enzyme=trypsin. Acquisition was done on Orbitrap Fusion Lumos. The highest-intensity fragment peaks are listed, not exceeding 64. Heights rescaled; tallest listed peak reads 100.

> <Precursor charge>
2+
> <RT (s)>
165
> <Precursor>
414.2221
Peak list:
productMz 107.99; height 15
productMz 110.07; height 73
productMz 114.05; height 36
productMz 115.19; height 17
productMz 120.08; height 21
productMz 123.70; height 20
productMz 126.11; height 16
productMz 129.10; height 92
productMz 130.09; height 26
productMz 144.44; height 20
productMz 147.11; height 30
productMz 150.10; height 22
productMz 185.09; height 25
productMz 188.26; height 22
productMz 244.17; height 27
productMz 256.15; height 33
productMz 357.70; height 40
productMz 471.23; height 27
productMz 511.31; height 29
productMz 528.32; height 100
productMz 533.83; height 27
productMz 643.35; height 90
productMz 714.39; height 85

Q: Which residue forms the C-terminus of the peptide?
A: K = lysine.

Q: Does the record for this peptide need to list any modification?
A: Yes, record acetylation on the N-terminus.

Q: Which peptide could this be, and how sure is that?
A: [+42.0106]-AADQRPK (confidence 0.99)

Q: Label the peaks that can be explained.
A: 114.05: b1 | 129.10: y1-H2O | 130.09: y1-NH3 | 147.11: y1 | 185.09: b2 | 244.17: y2 | 256.15: y4-NH3^2 | 357.70: y6^2 | 471.23: internal-ADQR | 511.31: y4-NH3 | 528.32: y4 | 643.35: y5 | 714.39: y6

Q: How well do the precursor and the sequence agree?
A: The calculated m/z comes out at 414.2221, for an error of -0.1 ppm.